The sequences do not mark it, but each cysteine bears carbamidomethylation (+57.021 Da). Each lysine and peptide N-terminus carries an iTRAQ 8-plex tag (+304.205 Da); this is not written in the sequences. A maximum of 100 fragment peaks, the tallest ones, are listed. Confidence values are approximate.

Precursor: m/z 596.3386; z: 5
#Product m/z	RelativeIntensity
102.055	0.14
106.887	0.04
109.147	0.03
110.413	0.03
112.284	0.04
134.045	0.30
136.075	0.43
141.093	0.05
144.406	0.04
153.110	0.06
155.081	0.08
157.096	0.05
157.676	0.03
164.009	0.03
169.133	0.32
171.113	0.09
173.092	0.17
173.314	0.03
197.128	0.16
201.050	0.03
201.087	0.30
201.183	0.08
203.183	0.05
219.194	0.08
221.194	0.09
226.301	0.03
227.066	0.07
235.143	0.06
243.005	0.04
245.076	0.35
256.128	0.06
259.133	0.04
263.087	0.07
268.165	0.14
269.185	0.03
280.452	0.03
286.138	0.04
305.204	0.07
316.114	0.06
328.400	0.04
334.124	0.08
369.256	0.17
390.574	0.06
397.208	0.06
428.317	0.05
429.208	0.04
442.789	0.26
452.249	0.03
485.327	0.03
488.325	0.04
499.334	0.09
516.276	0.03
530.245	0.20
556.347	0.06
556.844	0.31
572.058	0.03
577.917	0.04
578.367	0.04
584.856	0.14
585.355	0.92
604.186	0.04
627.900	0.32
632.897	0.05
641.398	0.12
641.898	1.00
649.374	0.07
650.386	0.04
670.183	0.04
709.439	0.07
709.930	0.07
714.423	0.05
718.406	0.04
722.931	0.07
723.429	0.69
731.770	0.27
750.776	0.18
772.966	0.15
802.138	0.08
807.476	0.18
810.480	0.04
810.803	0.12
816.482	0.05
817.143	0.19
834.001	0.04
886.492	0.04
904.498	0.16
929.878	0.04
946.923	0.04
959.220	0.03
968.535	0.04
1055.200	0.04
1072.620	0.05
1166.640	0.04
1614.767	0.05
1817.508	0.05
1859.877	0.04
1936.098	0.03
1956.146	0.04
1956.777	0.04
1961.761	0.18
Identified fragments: {"imm. E": 102.055, "y1": 134.045, "imm. Y": 136.075, "internal GP": 155.081, "internal PV-CO": 169.133, "internal GI": 171.113, "internal AE-CO": 173.092, "internal PV": 197.128, "internal AE": 201.087, "y2-H2O": 245.076, "internal GPT": 256.128, "y2": 263.087, "internal PVA": 268.165, "internal LDG": 286.138, "y3-H2O": 316.114, "y3": 334.124, "b1++": 369.256, "internal PVAE": 397.208, "b2++": 442.789, "b3++": 499.334, "y5": 530.245, "b4++": 556.844, "b5++": 585.355, "b6-H2O++": 632.897, "b6++": 641.898, "internal SEK": 649.374, "internal SEK isotope": 650.386, "b7-H2O++": 714.423, "b7++": 723.429, "b11+++": 731.770, "b12+++": 750.776, "b8++": 772.966, "b9-H2O++": 807.476, "b9++": 816.482}
Plausible peptides: {"KFLDGIYVSEKGPTPVAED": 0.99}
Precursor mass error: -0.3 ppm; Explained intensity: 66%; Bonds covered: 15 of 18; Neutral mass: 2976.657 Da

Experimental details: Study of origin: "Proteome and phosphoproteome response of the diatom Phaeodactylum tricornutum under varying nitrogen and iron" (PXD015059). The specimen is from Phaeodactylum tricornutum. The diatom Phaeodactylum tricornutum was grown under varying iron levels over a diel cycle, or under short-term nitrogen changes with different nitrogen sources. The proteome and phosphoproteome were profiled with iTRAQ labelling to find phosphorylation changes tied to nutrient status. Recorded for this sample: material: cells; fraction: fraction 3. Recorded on LTQ Orbitrap Velos.